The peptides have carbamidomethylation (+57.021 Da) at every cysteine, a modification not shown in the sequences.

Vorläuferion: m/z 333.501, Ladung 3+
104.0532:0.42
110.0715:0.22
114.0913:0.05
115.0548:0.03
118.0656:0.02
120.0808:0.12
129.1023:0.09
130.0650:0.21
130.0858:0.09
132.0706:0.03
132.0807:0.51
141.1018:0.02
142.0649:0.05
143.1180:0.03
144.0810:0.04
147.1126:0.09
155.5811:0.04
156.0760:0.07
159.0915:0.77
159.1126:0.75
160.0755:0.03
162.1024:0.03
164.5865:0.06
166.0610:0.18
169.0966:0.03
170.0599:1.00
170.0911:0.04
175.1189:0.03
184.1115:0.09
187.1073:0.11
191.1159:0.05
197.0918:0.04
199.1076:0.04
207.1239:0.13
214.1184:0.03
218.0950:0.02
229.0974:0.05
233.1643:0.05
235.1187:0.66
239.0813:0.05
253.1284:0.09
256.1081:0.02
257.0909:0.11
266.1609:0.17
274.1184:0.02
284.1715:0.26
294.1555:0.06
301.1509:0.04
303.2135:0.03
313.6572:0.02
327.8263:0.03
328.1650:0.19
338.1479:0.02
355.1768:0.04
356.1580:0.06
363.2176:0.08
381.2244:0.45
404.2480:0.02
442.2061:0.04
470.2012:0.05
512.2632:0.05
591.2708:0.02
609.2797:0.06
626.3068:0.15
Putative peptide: WSVNMPHK
Conf.: confident
Alternatives: nothing close
PTMs: none
Theoretical neutral mass: 997.4804 Da
Matched intensity: 37%
Protein's organism: Salmo salar
Peak annotations: {"104.0532": "imm(M)", "110.0715": "imm(H)", "129.1023": "y1-H2O", "130.0858": "y1-NH3", "147.1126": "y1", "159.0915": "imm(W)", "191.1159": "y3++", "256.1081": "b2-H2O", "266.1609": "y2-H2O", "274.1184": "b2", "284.1715": "y2", "301.1509": "SVN internal", "313.6572": "y5++", "327.8263": "parent-NH3+++", "355.1768": "b3-H2O", "381.2244": "y3", "470.2012": "b4-NH3", "512.2632": "y4", "609.2797": "y5-NH3", "626.3068": "y5"}

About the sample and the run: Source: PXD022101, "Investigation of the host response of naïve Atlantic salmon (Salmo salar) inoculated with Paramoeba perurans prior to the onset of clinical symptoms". The biological material was derived from Salmo salar. Recorded for this sample: material: blood serum. Proteolysis was carried out with trypsin. The fragmentation method was HCD, and the measurements were made on Q Exactive.